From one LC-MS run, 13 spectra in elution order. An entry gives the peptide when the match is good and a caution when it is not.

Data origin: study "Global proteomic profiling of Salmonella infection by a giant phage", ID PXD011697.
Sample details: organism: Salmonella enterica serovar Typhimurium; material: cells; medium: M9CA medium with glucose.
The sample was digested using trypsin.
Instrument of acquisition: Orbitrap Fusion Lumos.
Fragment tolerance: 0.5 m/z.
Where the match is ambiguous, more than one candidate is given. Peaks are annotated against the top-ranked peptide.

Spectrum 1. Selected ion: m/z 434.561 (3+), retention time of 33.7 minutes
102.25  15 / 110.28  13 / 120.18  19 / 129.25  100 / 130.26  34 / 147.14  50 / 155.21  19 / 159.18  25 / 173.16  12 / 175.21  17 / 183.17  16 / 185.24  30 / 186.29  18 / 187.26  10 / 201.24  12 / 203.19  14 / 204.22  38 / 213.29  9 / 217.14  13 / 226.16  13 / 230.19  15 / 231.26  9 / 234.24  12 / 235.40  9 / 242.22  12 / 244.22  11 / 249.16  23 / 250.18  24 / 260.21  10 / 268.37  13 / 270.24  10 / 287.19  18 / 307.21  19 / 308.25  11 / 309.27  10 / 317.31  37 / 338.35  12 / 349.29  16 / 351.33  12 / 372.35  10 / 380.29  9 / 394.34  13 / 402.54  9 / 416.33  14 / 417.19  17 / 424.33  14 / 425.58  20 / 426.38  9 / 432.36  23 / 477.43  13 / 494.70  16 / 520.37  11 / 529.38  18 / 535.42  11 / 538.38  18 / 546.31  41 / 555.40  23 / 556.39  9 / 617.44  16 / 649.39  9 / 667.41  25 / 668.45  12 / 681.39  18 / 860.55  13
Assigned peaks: y1 +K (147.14), y2 +L (260.21), y3 +G (317.31), y4 +N[Deamidated] (432.36), y5 +N (546.31), y6 +A (617.44), y8 +NE (860.55), y9^2 +K (494.70), b2 +EA (201.24), y1-18 (129.25), y2-18 (242.22), b2-18 (183.17), b4-18 (424.33), b5-18 (538.38), a2 (173.16)
Sequence: EAIKNEANN[Deamidated]GLK
Match probability: 98%
Other candidates: none close
Matched intensity: 34%
Cleavages seen: 9 of 11

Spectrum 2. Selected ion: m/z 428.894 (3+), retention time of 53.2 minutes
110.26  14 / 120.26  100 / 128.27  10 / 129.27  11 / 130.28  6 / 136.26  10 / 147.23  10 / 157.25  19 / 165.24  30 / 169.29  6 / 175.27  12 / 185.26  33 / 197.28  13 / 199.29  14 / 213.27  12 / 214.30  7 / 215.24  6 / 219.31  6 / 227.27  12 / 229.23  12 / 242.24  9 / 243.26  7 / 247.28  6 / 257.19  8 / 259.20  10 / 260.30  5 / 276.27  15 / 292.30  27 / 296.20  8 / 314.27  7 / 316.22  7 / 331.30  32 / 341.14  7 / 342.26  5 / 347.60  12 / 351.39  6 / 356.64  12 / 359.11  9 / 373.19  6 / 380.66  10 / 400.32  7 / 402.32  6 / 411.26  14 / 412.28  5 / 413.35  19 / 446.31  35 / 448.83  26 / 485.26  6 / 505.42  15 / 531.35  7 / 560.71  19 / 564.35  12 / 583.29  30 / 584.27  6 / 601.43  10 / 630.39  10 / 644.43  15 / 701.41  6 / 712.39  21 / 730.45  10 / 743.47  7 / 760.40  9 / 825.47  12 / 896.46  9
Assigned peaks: y1 +R (175.27), y3 +GV (331.30), y4 +N[Deamidated] (446.31), y5 +H (583.29), y5^2 (292.30), y6 +E (712.39), y6^2 (356.64), y7 +L (825.47), y7^2 (413.35), y8 +A (896.46), y8^2 (448.83), y9^2 +L (505.42), b2 +FQ (276.27), y2-17 (257.19), y3-17 (314.27), b2-17 (259.20), b7-18^2 (411.26), imm H (110.26), imm F (120.26), y5 13C (584.27)
Sequence: FQLALEHN[Deamidated]GVR
Match probability: 99%
Other candidates: none close
Matched intensity: 49%
Cleavages seen: 8 of 10

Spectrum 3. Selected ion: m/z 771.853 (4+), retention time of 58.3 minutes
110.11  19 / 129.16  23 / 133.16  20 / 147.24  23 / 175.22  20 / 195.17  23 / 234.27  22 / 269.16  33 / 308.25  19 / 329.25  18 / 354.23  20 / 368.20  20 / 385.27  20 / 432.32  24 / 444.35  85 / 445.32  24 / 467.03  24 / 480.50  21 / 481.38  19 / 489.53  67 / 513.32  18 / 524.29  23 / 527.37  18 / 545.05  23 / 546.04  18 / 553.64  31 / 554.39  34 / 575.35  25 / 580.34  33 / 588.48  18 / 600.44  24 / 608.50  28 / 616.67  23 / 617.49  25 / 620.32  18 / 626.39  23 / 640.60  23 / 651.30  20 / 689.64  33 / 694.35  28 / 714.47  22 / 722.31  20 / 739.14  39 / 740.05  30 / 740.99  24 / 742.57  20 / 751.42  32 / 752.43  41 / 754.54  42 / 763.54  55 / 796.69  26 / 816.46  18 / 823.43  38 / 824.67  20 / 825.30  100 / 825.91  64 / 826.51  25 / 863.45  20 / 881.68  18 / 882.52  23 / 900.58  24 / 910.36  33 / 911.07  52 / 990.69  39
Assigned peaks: y1 +K (147.24), y2 +S (234.27), y4 +PL (444.35), y5 +R (600.44), y6 +C[Trioxidation] (751.42), y9^2 +IRE (575.35), y11^2 +VE (689.64), y12^2 +V (739.14), y13^2 +D (796.69), y14^2 +G (825.30), y15^2 +I (881.68), y16^2 +G (910.36), b2 +MH (269.16), b3 +V (368.20), b5 +HD (620.32), b7^2 +EN (432.32), b8^2 +N (489.53), b9^2 +E (553.64), y1-18 (129.16), y3-18 (329.25), b7 or y7-17 (863.45), imm H (110.11), y4 13C (445.32)
Sequence: MHVHDENNEC[Carbamidomethyl]GIGDVVEIREC[Trioxidation]RPLSK
Match probability: 85%
Other candidates: none close
Matched intensity: 41%
Cleavages seen: 18 of 25

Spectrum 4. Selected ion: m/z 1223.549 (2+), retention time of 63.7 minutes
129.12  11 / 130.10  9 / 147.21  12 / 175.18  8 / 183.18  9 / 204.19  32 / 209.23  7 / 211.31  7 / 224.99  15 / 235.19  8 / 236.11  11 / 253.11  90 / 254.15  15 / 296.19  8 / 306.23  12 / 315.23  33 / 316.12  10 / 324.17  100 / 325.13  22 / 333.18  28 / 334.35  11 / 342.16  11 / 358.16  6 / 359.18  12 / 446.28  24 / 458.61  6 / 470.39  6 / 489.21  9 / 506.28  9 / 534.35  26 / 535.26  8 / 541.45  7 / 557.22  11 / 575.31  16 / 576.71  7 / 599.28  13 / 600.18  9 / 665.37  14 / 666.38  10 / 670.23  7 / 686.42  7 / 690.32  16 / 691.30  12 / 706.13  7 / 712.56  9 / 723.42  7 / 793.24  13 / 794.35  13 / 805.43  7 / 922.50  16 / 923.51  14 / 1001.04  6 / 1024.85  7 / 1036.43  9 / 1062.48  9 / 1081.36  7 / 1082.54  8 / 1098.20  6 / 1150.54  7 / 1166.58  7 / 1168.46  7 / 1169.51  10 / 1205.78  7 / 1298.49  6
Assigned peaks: y1 +K (147.21), y2 +G (204.19), y3 +E (333.18), y4 +I (446.28), y5 +E (575.31), y6 +D (690.32), y10 (1081.36), y11 +S (1168.46), y13^2 +NQ (706.13), y19^2 (1062.48), b2 +DH (253.11), b3 +A (324.17), b5 +PL (534.35), b6 +M (665.37), b7 +Q[Deamidated] (794.35), b9 +EI (1036.43), b18^2 (1001.04), y1-18 (129.12), y3-18 (315.23), b2-18 (235.19), b2-17 (236.11), b3-18 (306.23), a2 (224.99), a3 (296.19), a5 (506.28), b5 13C (535.26)
Sequence: DHAPLMQ[Deamidated]EINQSGGYNDEIEGK
Match probability: 60%
Other candidates: DHAPLMQEINQSGGYN[Deamidated]DEIEGK 20%; DHAPLMQEIN[Deamidated]QSGGYNDEIEGK 10%
The fragments leave the site open.

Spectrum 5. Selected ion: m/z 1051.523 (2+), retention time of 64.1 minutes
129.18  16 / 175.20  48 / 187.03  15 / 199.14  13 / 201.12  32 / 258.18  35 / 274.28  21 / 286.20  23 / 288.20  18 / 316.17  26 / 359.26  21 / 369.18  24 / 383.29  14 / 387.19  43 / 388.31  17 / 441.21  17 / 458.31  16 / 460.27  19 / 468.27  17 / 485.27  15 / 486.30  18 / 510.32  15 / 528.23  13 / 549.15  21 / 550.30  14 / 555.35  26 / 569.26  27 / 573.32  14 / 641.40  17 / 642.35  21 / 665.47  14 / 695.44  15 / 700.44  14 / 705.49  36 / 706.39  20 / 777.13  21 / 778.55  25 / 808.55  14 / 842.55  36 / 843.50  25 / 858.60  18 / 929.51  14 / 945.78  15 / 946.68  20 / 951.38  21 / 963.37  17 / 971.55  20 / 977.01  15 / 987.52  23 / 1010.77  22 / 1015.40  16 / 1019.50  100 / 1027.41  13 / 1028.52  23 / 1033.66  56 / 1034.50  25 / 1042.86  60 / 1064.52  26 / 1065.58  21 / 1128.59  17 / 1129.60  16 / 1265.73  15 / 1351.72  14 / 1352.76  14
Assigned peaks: y1 +R (175.20), y2 +V (274.28), y6 (705.49), y7 +H (842.55), y10 +TGQ (1128.59), y15^2 (808.55), b2 +AE (201.12), b3 +G (258.18), b4 +E (387.19), b5 +V (486.30), b6 +S (573.32), b16^2 (777.13), b4-18 (369.18), b5-18 (468.27), b6-18 (555.35), a4 (359.26), a5 (458.31), y6 13C (706.39), y7 13C (843.50)
Sequence: AEGEVSLSSLTGQHGVM[Oxidation]QVR picked at isotope +1
Match probability: 99%
Other candidates: none close
Matched intensity: 33%
Cleavages seen: 11 of 19

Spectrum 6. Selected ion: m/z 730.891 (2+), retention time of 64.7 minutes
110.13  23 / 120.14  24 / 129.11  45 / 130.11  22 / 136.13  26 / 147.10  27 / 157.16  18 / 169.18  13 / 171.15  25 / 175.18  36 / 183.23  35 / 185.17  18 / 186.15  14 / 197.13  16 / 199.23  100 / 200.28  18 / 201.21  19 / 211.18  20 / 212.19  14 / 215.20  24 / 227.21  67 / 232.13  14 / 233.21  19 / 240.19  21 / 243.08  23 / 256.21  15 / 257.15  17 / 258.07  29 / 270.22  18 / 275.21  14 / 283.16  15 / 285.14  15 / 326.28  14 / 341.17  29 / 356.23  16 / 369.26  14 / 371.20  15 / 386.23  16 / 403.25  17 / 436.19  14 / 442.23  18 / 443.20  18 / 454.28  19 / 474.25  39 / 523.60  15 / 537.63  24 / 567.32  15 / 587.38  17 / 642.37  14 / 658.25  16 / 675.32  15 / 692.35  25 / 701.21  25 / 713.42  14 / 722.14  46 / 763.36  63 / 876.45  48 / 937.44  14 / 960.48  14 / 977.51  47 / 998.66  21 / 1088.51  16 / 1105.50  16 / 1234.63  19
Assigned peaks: y1 +K (147.10), y2 +Q (275.21), y3 +Q (403.25), y4 +A (474.25), y5 +W[Dioxidation] (692.35), y6 +A (763.36), y7 +L (876.45), y8 +T (977.51), y9 +Q (1105.50), y10 +E (1234.63), b2 +LL (227.21), b3 +E (356.23), y1-18 (129.11), y2-18 (257.15), y3-17 (386.23), y5-17 (675.32), y8-17 (960.48), y9-17 (1088.51), b5-18 (567.32), a2 (199.23), p-18^2 (722.14)
Sequence: LLEQTLAW[Dioxidation]AQQK
Match probability: 90%
Other candidates: none close
Matched intensity: 45%
Cleavages seen: 10 of 11

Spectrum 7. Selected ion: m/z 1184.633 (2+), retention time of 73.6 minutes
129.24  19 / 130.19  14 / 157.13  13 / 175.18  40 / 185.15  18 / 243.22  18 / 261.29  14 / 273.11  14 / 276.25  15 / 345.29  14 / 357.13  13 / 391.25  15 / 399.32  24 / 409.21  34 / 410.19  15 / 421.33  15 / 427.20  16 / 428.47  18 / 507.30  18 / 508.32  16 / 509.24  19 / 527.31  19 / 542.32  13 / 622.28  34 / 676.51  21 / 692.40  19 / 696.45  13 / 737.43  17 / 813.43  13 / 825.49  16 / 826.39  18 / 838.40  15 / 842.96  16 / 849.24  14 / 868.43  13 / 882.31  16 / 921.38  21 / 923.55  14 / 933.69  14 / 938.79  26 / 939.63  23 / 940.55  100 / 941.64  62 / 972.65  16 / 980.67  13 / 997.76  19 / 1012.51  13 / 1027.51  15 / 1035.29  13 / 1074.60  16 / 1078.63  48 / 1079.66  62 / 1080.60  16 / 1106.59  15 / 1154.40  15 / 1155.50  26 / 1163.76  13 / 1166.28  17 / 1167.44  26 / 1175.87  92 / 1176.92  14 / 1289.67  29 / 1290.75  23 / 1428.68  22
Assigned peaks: y1 +R (175.18), y3 +LG (345.29), y6 +ALF (676.51), y7 +H (813.43), y9 +KH (1078.63), b3 +RIE (399.32), b6 +LLA (696.45), b7 +E (825.49), b8 +D (940.55), b11 +FSD (1289.67), y1-18 (157.13), b8-17 (923.55), a1 (129.24), b8 13C (941.64), b11 13C (1290.75)
Sequence: RIELLAEDFSDKHHALFLGR picked at isotope +1
Match probability: 99%
Other candidates: none close
Matched intensity: 32%
Cleavages seen: 9 of 19

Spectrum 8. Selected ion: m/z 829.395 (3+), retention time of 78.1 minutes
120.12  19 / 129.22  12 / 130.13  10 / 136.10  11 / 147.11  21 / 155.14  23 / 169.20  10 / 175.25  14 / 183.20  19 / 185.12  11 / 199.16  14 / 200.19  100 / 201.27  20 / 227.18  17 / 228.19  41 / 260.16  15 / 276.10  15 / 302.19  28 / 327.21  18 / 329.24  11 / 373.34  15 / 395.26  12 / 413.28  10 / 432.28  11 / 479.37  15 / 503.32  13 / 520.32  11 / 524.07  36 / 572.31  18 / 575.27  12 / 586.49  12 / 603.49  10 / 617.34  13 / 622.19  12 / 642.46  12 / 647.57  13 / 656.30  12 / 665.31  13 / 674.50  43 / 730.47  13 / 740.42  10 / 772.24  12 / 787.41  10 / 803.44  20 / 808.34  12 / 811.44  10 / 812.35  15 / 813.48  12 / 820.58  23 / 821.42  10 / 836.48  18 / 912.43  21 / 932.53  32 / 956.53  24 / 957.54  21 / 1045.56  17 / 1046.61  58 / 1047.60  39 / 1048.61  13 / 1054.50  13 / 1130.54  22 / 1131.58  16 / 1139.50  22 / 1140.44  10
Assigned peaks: y1 +K (147.11), y2 +L (260.16), y3 +L (373.34), y5 +NV (586.49), y7 +SF (820.58), y9 +PE (1046.61), y9^2 (524.07), y12^2 +PGM[Oxidation] (674.50), b2 +NI (228.19), b3 +V (327.21), b10 (1139.50), b12^2 +PG (647.57), y7-17 (803.44), y8-17 (932.53), a2 (200.19), imm F (120.12), y7 13C (821.42), y9 13C (1047.60), b10 13C (1140.44)
Sequence: NIVDGN[Deamidated]HQMEPGM[Oxidation]PESFNVLLK
Match probability: 55%
Other candidates: NIVDGNHQ[Deamidated]MEPGM[Oxidation]PESFNVLLK 25%
The fragments leave the site open.

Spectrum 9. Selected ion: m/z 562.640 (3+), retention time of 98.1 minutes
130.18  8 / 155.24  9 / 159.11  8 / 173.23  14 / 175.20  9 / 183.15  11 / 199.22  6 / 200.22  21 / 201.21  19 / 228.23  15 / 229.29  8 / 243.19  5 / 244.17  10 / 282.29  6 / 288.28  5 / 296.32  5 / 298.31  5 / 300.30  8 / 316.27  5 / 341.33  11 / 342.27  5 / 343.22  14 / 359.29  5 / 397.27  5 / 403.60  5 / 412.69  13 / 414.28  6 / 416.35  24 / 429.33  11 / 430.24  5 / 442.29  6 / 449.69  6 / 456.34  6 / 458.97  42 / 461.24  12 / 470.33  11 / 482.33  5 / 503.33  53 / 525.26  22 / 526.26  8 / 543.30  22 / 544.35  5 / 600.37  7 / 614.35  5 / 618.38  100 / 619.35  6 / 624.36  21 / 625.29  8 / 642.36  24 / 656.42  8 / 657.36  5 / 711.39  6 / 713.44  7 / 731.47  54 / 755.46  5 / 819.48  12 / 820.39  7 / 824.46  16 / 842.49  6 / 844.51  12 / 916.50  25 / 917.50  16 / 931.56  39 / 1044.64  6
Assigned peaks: y1 +R (175.20), y2 +L (288.28), y3 +A (359.29), y4 +G (416.35), y5 +S (503.33), y6 +D (618.38), y7 +L (731.47), y8 +L (844.51), y9 +S (931.56), y10 +I (1044.64), b3 +EAV (300.30), b4 +N (414.28), b5 +Q[Deamidated] (543.30), b6 +V (642.36), b7 +I (755.46), b8 +S (842.49), y3-18 (341.33), y6-18 (600.37), y7-18 (713.44), b2-18 (183.15), b3-18 (282.29), b4-17 (397.27), b5-18 (525.26), b6-18 (624.36), b8-18 (824.46), b8-18^2 (412.69), a2 (173.23), a6 (614.35), b5 13C (544.35), y6 13C (619.35)
Sequence: EAVNQ[Deamidated]VISLLDSGALR
Match probability: 50%
Other candidates: EAVN[Deamidated]QVISLLDSGALR 45%
The fragments leave the site open.

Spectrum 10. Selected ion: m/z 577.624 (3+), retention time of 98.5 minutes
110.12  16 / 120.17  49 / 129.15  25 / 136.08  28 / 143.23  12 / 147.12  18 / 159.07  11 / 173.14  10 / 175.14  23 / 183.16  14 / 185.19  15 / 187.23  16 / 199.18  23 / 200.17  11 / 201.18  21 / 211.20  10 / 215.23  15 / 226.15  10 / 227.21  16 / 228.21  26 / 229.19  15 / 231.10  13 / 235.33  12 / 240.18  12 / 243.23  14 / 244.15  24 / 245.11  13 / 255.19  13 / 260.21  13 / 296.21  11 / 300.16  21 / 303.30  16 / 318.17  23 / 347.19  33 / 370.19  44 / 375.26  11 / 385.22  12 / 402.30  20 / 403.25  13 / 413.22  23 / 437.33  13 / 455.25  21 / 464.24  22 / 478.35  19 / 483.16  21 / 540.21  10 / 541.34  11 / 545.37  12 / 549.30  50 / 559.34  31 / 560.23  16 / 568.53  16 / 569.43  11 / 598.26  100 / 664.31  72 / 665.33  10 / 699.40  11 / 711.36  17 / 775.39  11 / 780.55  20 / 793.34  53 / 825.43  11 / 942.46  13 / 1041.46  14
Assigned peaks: y1 +R (175.14), y2 +Q (303.30), y3 +V (402.30), y4 +F (549.30), y5 +D (664.31), y6 +E (793.34), b2 +[Delta:H(2)C(2)]-ID (255.19), b3 +D (370.19), b4 +I (483.16), b5 +D (598.26), b6 +L (711.36), b7 +N (825.43), b7^2 (413.22), y3-17 (385.22), y6-18 (775.39), a2 (227.21), a4 (455.25), imm F (120.17)
Sequence: [Delta:H(2)C(2)]-IDDIDLNLEDFVQR
Match probability: 90%
Other candidates: none close
Matched intensity: 44%
Cleavages seen: 12 of 13

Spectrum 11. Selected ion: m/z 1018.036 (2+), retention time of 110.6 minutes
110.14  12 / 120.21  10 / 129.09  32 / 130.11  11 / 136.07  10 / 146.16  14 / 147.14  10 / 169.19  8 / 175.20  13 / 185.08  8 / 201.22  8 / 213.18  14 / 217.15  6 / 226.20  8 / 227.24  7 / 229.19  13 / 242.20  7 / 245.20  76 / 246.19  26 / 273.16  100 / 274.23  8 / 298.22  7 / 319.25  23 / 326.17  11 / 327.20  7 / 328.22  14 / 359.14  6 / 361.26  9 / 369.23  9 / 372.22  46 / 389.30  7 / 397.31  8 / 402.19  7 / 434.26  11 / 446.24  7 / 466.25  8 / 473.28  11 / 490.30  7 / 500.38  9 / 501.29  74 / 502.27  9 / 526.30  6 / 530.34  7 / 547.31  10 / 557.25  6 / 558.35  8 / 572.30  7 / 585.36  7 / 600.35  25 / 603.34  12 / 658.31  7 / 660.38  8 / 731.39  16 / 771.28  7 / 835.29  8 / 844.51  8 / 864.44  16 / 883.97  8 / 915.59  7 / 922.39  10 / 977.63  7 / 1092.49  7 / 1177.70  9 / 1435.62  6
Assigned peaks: y1 +K (147.14), y2 +V (246.19), y3 +D (361.26), y4 +E (490.30), y5 +L (603.34), y6 +K (731.39), y7 +L (844.51), y8 +A (915.59), y12 (1435.62), b2 +[Delta:H(2)C(2)]-VF (273.16), b3 +V (372.22), b4 +E (501.29), b5 +V (600.35), y1-18 (129.09), y2-17 (229.19), y5-18 (585.36), a2 (245.20), a4 (473.28), a5 (572.30), a9 (1092.49), imm F (120.21), b4 13C (502.27)
Sequence: [Delta:H(2)C(2)]-VFVEVFDEEALKLEDVK
Match probability: 90%
Other candidates: none close
Matched intensity: 57%
Cleavages seen: 12 of 16

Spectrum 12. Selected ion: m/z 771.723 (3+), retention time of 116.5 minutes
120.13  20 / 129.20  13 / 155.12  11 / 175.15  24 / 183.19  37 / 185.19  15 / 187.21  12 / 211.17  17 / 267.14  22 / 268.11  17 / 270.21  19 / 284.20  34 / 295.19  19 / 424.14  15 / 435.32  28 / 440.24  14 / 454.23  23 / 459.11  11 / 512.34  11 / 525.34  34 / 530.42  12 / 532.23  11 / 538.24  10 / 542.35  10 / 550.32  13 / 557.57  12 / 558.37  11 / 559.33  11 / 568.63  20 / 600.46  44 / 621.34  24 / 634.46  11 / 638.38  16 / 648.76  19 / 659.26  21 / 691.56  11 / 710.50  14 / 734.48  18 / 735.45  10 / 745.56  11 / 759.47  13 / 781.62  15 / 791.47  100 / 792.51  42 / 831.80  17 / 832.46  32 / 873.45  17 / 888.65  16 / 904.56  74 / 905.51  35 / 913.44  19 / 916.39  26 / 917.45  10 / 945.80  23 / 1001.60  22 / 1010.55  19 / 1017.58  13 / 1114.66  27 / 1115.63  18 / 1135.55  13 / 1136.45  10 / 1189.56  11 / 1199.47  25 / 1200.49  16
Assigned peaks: y1 +R (175.15), y3 +LF (435.32), y4 +D (550.32), y5 +A (621.34), y6 +L (734.48), y7 +G (791.47), y8 +L (904.56), y9 +I (1017.58), y10 +P (1114.66), y13^2 +PAD[Cation:Na] (710.50), y17^2 (888.65), y18^2 +N (945.80), b2 +M[Oxidation]F (295.19), b3 +E (424.14), b4 +N (538.24), b11 (1199.47), b11^2 (600.46), b12^2 +P (648.76), b17-18^2 (873.45), a2 (267.14), b10^2 or y4-18 (532.23), y15^2 or b15-18^2 (781.62), imm F (120.13), y6 13C (735.45), y7 13C (792.51), y8 13C (905.51), y10 13C (1115.63), b11 13C (1200.49)
Sequence: M[Oxidation]FENITAAPADPILGLADLFR and a sodium ion in place of a proton (+21.982 Da), position not fixed by the fragments
Match probability: 90%
Other candidates: none close

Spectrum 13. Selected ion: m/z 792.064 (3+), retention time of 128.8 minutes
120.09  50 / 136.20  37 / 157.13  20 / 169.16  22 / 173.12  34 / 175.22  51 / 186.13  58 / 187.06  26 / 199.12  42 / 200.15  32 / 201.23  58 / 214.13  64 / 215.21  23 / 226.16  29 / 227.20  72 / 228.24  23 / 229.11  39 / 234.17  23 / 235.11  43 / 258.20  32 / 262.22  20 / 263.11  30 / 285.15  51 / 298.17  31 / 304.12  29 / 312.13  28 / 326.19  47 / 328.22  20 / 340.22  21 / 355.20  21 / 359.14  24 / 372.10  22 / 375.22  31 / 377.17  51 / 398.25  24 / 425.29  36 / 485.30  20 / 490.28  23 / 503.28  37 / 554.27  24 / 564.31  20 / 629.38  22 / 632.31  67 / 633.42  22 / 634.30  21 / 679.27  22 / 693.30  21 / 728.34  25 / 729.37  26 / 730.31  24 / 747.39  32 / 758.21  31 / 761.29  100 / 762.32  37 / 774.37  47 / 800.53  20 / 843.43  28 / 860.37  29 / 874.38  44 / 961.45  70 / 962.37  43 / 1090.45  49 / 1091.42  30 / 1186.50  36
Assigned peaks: y1 +R (175.22), y2 +E (304.12), y3 +A (375.22), y4 +Q (503.28), y5 +E (632.31), y6 +E (761.29), y7 +I (874.38), y8 +S (961.45), y9 +E (1090.45), y13^2 (758.21), b2 +N[Deamidated]F (263.11), b3 +N (377.17), b4 +L (490.28), b7 +SGL (747.39), b8 +L (860.37), y1-18 (157.13), y4-18 (485.30), b3-18 (359.14), b7-18 (729.37), b8-17 (843.43), a2 (235.11), imm F (120.09), y5 13C (633.42), y6 13C (762.32), y8 13C (962.37), y9 13C (1091.42)
Sequence: N[Deamidated]FNLSGLLPEVVESIEEQAER
Match probability: 60%
Other candidates: NFN[Deamidated]LSGLLPEVVESIEEQAER 40%
The fragments leave the site open.